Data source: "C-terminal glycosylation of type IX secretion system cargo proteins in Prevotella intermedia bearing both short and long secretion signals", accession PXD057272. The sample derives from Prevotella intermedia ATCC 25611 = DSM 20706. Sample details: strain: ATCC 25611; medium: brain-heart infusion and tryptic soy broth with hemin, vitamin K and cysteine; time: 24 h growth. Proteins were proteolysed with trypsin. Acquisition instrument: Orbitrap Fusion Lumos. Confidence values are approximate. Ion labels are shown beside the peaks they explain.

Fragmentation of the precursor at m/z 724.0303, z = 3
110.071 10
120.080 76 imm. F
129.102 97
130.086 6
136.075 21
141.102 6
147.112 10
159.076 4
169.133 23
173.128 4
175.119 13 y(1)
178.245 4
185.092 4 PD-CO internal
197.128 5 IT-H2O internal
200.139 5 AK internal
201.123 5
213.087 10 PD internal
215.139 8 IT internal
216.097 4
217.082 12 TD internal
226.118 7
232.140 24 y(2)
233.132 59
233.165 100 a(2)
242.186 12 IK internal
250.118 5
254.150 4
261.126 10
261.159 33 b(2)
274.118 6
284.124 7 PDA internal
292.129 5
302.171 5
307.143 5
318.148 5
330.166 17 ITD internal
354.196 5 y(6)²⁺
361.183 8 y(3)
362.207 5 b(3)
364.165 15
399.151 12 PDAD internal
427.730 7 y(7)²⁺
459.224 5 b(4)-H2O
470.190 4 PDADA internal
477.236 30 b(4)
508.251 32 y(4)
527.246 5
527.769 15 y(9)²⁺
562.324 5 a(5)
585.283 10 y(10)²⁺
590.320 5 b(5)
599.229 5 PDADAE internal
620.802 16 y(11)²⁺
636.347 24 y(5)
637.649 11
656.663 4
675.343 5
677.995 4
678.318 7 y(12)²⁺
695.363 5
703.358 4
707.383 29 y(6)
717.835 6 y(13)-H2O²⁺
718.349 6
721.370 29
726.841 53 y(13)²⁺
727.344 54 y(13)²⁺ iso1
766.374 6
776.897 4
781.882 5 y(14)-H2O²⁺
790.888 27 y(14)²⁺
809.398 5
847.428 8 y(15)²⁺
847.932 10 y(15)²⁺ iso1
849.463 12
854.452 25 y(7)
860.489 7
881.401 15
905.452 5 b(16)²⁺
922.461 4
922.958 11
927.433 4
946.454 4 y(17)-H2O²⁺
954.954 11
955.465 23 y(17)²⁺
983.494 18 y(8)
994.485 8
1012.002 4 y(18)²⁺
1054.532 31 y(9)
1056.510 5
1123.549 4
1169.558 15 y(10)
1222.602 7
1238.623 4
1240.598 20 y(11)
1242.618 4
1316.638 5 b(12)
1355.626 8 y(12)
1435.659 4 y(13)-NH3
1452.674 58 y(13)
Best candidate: FITDIKPDADAEFAKFEGR, almost certain
Matched intensity: 65% | Bonds covered: 18 of 18 | Observed mass: 2169.069 Da | Order not shown by the fragments: none
Likely interfering peptide: M[+15.9949]IGSFYSQEM[+15.9949]LKPFIGC[+57.0215]K (3+), giving 147.112 [y(1)]; 261.126 [b(2)]; 307.143 [y(2)]; 318.148 [b(3)]; 364.165 [y(3)]; 721.370 [y(6)]; 849.463 [y(7)]; 1238.623 [y(10)]